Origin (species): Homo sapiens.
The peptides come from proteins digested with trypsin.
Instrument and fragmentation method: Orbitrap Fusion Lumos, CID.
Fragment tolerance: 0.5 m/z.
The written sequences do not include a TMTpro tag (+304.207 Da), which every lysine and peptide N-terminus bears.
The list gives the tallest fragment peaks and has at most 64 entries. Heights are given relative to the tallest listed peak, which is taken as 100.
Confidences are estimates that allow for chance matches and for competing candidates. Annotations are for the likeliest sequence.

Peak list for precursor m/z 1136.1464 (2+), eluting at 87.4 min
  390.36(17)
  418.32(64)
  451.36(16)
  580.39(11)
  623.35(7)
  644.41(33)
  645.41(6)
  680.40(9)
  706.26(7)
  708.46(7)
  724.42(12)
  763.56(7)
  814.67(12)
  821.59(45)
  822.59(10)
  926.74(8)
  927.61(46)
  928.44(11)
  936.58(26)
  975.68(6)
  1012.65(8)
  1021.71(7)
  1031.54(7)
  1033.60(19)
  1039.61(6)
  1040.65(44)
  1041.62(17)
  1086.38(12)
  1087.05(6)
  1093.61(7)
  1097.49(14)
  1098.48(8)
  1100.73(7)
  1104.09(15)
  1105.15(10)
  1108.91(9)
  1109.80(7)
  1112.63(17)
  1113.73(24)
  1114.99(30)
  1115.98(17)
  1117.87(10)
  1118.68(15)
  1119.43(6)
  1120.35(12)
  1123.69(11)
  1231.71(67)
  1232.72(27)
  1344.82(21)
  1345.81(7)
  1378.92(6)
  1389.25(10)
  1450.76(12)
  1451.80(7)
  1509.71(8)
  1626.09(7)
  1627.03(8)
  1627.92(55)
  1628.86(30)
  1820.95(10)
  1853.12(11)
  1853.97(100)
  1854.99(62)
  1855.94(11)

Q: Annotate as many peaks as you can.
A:
451.36 y1 +K
580.39 y2 +E
708.46 y3 +Q
821.59 y4 +L
936.58 y5 +D
1033.60 y6 +P
1231.71 y8 +TP
1344.82 y9 +I
1627.92 y11 +PW
814.67 y11++
1853.97 y13 +PE
418.32 b1 +I
644.41 b3 +PE
1040.65 b6 +PWI
1450.76 b10
1820.95 b13 +LQE
1112.63 y7-H2O
724.42 b4-NH3
1123.69 b7-H2O
390.36 a1
1012.65 a6
927.61 b5 or y13++
1113.73 a7 or y7-NH3
645.41 b3 iso1
822.59 y4 iso1
1041.62 b6 iso1
1232.72 y8 iso1
1345.81 y9 iso1
1451.80 b10 iso1
1628.86 y11 iso1
1854.99 y13 iso1

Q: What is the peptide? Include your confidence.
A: IPEPWITPPDLQEK (prob. 0.99)

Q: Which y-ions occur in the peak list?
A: y1, y2, y3, y4, y5, y6, y8, y9, y11 and y13.